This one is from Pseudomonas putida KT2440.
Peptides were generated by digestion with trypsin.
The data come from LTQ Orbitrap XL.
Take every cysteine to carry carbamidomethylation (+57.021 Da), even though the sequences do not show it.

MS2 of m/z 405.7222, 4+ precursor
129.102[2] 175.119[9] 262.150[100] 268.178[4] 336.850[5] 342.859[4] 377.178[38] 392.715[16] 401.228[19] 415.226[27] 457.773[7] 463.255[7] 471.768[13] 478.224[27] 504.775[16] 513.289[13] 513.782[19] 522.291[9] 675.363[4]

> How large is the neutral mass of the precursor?
From (m/z − 1.00728) × 4 we get 1618.860 Da.

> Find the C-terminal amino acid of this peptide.
That is arginine (R).

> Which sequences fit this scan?
KRPFYHLTVTDSR [0.99]

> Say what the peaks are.
175.119 [y1], 262.150 [y2], 268.178 [b2-NH3], 377.178 [y3], 401.228 [int RPF], 415.226 [b6^2], 463.255 [b7-NH3^2], 471.768 [b7^2], 478.224 [y4], 513.289 [b8-H2O^2], 513.782 [b8-NH3^2], 522.291 [b8^2], 675.363 [b5-NH3]

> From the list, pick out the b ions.
b6, b7 and b8.

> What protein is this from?
Small ribosomal subunit protein bS16 (rpsP, A0A2Z4RIU5), residues 13 to 25.

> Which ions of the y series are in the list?
y1, y2, y3 and y4.